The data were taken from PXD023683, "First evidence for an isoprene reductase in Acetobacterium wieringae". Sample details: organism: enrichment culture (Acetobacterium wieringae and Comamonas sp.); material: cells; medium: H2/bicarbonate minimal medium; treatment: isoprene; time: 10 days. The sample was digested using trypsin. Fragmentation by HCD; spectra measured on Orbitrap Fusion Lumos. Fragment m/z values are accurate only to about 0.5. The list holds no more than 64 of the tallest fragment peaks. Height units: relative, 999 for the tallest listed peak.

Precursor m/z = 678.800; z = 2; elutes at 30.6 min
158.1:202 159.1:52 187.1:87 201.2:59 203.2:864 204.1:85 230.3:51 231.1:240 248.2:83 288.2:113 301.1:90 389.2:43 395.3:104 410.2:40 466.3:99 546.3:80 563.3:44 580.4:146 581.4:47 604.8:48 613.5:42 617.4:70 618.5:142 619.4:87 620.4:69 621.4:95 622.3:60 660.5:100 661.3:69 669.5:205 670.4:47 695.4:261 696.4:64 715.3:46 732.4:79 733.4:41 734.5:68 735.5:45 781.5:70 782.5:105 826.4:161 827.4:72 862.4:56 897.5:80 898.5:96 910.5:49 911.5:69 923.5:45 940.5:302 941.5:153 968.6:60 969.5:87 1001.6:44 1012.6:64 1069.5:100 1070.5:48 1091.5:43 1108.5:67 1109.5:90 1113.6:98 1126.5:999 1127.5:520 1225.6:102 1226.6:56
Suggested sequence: MVGENMDNAFTK (prob. 99%)
Calculated monoisotopic mass: 1355.5850 Da; Matched intensity: 63%; Bonds covered: 10 of 11; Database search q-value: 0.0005; Measured neutral mass: 1355.585 Da; Residues whose order the peaks leave open: T11-K12
What each peak is: 1126.5: y10, 203.2: a2, 1127.5: y10 13C, 940.5: y8, 695.4: y6, 231.1: b2, 826.4: y7, 941.5: y8 13C, 580.4: y5, 288.2: b3, 395.3: y3, 1225.6: y11, 1069.5: y9, 466.3: y4, 1109.5: b10, 248.2: y2, 827.4: y7 13C, 1108.5: y10-18, 696.4: y6 13C, 1226.6: y11 13C, 1070.5: y9 13C, 581.4: y5 13C, 923.5: y8-17, 563.3: y5-17, 1091.5: b10-18, 389.2: a4, 613.5: y11(2+)